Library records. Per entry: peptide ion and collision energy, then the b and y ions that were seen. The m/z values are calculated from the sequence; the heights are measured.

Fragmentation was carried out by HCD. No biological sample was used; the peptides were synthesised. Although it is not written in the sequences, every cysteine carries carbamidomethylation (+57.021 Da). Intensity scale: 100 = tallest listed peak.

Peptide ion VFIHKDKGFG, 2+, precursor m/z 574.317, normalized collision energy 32
223.108 16 y2
247.144 83 b2
280.129 3 y3
360.228 5 b3
394.706 100 y7^2+
408.224 17 y4
451.248 64 y8^2+
463.266 5 b8^2+
497.287 13 b4
523.251 24 y5
524.782 56 y9^2+
536.801 20 b9^2+
625.382 7 b5
651.346 75 y6
740.409 3 b6
788.405 99 y7
868.504 5 b7
901.489 45 y8
925.525 4 b8
1048.557 10 y9

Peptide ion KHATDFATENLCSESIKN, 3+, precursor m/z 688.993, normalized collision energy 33
133.061 69 y1
261.156 100 y2
266.161 18 b2
337.198 15 b3
350.674 8 b6^2+
374.240 13 y3
386.193 13 b7^2+
419.192 10 y7^2+
436.717 15 b8^2+
438.246 8 b4
461.272 31 y4
475.734 3 y8^2+
501.238 15 b9^2+
553.273 23 b5
558.259 28 b10^2+
590.314 13 y5
597.277 5 y10^2+
614.801 18 b11^2+
677.346 54 y6
700.341 28 b6
771.378 49 b7
837.377 77 y7
872.426 21 b8
950.461 15 y8
1001.469 18 b9
1064.504 15 y9
1115.512 21 b10
1193.547 5 y10
1228.596 8 b11

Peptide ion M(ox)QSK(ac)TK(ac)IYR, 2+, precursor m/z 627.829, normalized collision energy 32
175.119 52 y1
276.101 44 b2
338.182 60 y2
363.133 12 b3
451.266 38 y3
490.282 4 y7^2+
533.239 3 b4
621.372 47 y4
722.420 75 y5
892.525 45 y6
979.557 100 y7
1107.616 12 y8

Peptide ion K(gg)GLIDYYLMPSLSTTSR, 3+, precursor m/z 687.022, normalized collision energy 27
175.119 1 y1
413.251 1 b3
424.727 46 y8^2+
464.246 3 y4
484.248 6 b7^2+
490.247 10 y9^2+
526.335 2 b4
540.790 6 b8^2+
551.278 11 y5
606.310 1 b9^2+
641.362 3 b5
664.362 7 y6
751.394 11 y7
804.425 16 b6
848.447 100 y8
967.488 31 b7
979.488 13 y9
1080.572 28 b8
1092.572 4 y10
1211.613 13 b9

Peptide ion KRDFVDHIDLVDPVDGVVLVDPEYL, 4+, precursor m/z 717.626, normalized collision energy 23
132.102 38 y1
295.165 45 y2
517.604 15 b13^3+
521.261 38 y4
550.626 8 b14^3+
588.969 12 b15^3+
607.976 38 b16^3+
636.288 18 y5
640.999 35 b17^3+
669.862 8 b11^2+
674.021 32 b18^3+
711.716 30 b19^3+
727.375 32 b12^2+
735.356 10 y6
744.739 15 b20^3+
761.394 5 b6
775.902 15 b13^2+
783.081 15 b21^3+
815.432 15 b22^3+
825.436 25 b14^2+
848.440 15 y7
858.446 20 b23^3+
882.949 15 b15^2+
911.460 100 b16^2+
947.508 20 y8
960.994 88 b17^2+
1010.529 52 b18^2+
1011.537 20 b8
1067.071 15 b19^2+
1116.605 18 b20^2+
1174.118 30 b21^2+
1287.166 10 b23^2+

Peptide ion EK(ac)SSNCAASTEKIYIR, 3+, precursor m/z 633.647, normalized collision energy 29
175.119 5 y1
288.203 2 y2
300.155 8 b2
346.726 1 y5^2+
374.650 1 b6^2+
387.187 2 b3
451.266 8 y3
461.771 2 y7^2+
505.287 7 y8^2+
540.806 8 y9^2+
564.350 6 y4
576.325 11 y10^2+
656.340 19 y11^2+
692.445 5 y5
713.361 22 y12^2+
756.877 34 y13^2+
800.393 100 y14^2+
821.488 4 y6
885.446 1 y15^2+
922.536 6 y7
1009.568 13 y8
1080.605 13 y9
1151.642 7 y10
1311.673 2 y11

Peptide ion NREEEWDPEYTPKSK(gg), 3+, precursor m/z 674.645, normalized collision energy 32
261.156 5 y1
265.122 5 b4^2+
287.171 3 y4^2+
329.643 2 b5^2+
348.188 14 y2
400.194 2 b3
476.283 9 y3
480.196 3 b7^2+
528.723 4 b8^2+
529.237 10 b4
532.275 14 y8^2+
573.336 62 y4
593.244 2 b9^2+
658.279 29 b5
674.383 48 y5
837.446 21 y6
844.358 10 b6
954.442 3 y14^2+
959.385 100 b7
966.489 7 y7
1063.542 17 y8
1185.481 17 b9

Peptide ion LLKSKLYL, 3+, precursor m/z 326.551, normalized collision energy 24
132.102 64 y1
227.175 16 b2
295.165 13 y2
342.244 4 b6^2+
376.239 22 y6^2+
423.776 30 b7^2+
432.781 100 y7^2+
442.302 4 b4
570.397 9 b5
623.376 59 y5
683.481 10 b6
751.471 25 y6

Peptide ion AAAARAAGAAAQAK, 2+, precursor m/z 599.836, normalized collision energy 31
143.081 5 b2
214.119 4 b3
218.150 43 y2
356.198 10 b9^2+
391.717 17 b10^2+
417.246 4 y4
441.257 4 b5
488.283 4 y5
491.265 13 b12^2+
493.281 2 y11^2+
512.294 3 b6
528.799 4 y12^2+
559.320 2 y6
564.318 22 y13^2+
583.331 10 b7
616.341 5 y7
640.353 7 b8
687.378 2 y8
711.390 23 b9
758.416 4 y9
782.427 39 b10
981.522 100 b12

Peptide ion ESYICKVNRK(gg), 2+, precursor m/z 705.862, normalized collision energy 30
217.082 11 b2
261.156 4 y1
380.145 33 b3
417.257 5 y2
459.751 23 y6^2+
493.229 8 b4
516.293 24 y7^2+
531.300 28 y3
575.787 6 b9^2+
597.824 29 y8^2+
630.368 42 y4
641.340 23 y9^2+
758.463 44 y5
880.423 6 b7
918.494 100 y6
1031.578 23 y7
1150.567 3 b9
1194.641 5 y8

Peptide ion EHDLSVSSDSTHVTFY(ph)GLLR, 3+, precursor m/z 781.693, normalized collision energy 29
175.119 16 y1
267.109 76 b2
382.136 48 b3
458.309 5 y4
495.220 22 b4
582.252 4 b5
593.294 21 y9^2+
643.818 3 y10^2+
648.279 23 b12^2+
681.320 3 b6
687.334 17 y11^2+
697.813 16 b13^2+
701.338 11 y5
744.848 4 y12^2+
748.337 3 b14^2+
788.364 22 y13^2+
831.880 69 y14^2+
848.407 18 y6
881.414 44 y15^2+
924.930 100 y16^2+
949.454 91 y7
970.411 6 b9
981.472 46 y17^2+
1038.985 100 y18^2+
1048.523 34 y8
1185.582 13 y9

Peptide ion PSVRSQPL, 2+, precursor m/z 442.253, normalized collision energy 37
132.102 14 y1
185.092 12 b2
220.634 2 b4^2+
229.155 79 y2
264.150 2 b5^2+
284.160 2 b3
328.180 18 b6^2+
376.706 3 b7^2+
440.262 14 b4
527.294 27 b5
600.346 8 y5
655.352 81 b6
699.415 23 y6
786.447 100 y7